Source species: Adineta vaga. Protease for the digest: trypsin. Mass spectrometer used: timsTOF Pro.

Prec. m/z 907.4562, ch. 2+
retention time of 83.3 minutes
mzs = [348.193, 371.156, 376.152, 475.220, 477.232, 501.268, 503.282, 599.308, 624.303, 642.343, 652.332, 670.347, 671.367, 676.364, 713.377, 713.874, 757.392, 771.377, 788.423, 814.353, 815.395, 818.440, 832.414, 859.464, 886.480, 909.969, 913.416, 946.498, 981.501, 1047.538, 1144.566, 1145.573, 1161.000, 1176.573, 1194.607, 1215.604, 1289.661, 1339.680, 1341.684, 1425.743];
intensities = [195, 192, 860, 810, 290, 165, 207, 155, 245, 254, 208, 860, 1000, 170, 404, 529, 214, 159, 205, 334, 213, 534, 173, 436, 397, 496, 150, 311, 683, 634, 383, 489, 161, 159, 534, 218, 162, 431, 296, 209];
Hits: {"EATSPLAYYFPAALDGK": "90%"}
PTMs: none | Error: +2.4 ppm | Bond coverage: 7 of 16 | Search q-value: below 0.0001 | Observed mass: 1812.898 Da | Order taken from the database: E1-S4, P5-L6, P11-A12, A13-K17
What each peak is: 348.193: int LAY, 371.156: b4-H2O, 503.282: y5, 599.308: b6, 642.343: a7, 652.332: b7-H2O, 670.347: b7, 671.367: y7, 713.377: y13^2, 713.874: y13^2 iso1, 815.395: b8-H2O, 818.440: y8, 981.501: y9, 1144.566: y10, 1145.573: y10 iso1, 1215.604: y11, 1425.743: y13